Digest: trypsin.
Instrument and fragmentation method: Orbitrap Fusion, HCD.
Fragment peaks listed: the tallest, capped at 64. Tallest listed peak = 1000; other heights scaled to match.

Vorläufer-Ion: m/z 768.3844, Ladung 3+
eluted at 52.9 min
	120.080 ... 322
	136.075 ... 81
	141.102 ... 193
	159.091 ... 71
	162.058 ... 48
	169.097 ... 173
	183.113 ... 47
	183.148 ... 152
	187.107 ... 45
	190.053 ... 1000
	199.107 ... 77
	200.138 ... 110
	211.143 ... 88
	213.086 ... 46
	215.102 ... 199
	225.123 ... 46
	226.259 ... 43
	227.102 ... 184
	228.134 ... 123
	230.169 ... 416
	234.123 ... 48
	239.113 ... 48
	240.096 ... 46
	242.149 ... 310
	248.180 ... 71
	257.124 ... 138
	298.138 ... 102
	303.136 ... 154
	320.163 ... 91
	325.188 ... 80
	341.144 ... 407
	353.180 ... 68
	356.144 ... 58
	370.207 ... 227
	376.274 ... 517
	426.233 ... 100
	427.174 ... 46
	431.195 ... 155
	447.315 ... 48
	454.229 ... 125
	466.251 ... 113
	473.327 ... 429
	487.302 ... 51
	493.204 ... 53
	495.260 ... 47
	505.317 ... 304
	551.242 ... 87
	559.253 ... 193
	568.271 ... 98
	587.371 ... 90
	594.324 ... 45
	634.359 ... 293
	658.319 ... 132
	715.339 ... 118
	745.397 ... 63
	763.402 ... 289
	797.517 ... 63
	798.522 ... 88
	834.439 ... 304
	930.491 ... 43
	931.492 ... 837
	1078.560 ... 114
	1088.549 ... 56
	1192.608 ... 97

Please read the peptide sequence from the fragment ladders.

Precursor m/z 768.3844, charge 3+, neutral mass 2302.131 Da.

y ladder (C-terminus first), start = water + proton (19.018):
y1 376.274: +357.256 = K(+229.16)
y2 505.317: +129.043 = E
y3 634.359: +129.042 = E
y4 763.402: +129.043 = E
y5 834.439: +71.037 = A
y6 931.492: +97.053 = P
y7 1078.560: +147.068 = F
y8 1192.608: +114.048 = N
From the last y ion to the intact peptide (MH+): 1110.53 = a stretch that the mass alone does not identify

From the N-terminus, the b series, with one proton (1.007) as its origin:
b1 190.053: +189.046 = M(+15.99) with the terminal +42.01
b2 303.136: +113.083 = L/I
b3 431.195: +128.059 = Q
b4 559.253: +128.058 = Q
b5 658.319: +99.066 = V

b 658.319 plus y 1192.608 differs from the neutral mass plus two protons by 453.22 = a stretch that the mass alone does not identify

That gives [+42.0106]-M[+15.9949]LQQV(453.22 Da)NFPAEEEK[+229.1629]; these steps do not settle the rest. L stands for leucine or isoleucine, which have the same mass.

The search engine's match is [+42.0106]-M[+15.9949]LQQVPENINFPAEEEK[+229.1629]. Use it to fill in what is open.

PENI weighs 453.222, for the gap of 453.22.
Whole peptide: calculated 2302.135 Da, measured 2302.131.

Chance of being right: 99%
Ion assignments: imm F (120.080), internal PA-CO (141.102), a1 (162.058), internal PA (169.097), b1 (190.053), internal PE-CO (199.107), internal QV-CO (200.138), internal PE (227.102), internal QV (228.134), whole tag (230.169), internal LQ (242.149), internal QQ (257.124), internal PAE (298.138), b2 (303.136), internal QVP (325.188), internal PEN (341.144), internal LQQ (370.207), y1 (376.274), b3 (431.195), internal QVPE (454.229), y6 2+ (466.251), y2-H2O (487.302), y2 (505.317), b4 (559.253), internal PENIN (568.271), b5-CH4SO (594.324), y3 (634.359), b5 (658.319), internal PENINF (715.339), y4-H2O (745.397), y4 (763.402), y5 (834.439), y6 (931.492), y7 (1078.560), y8 (1192.608)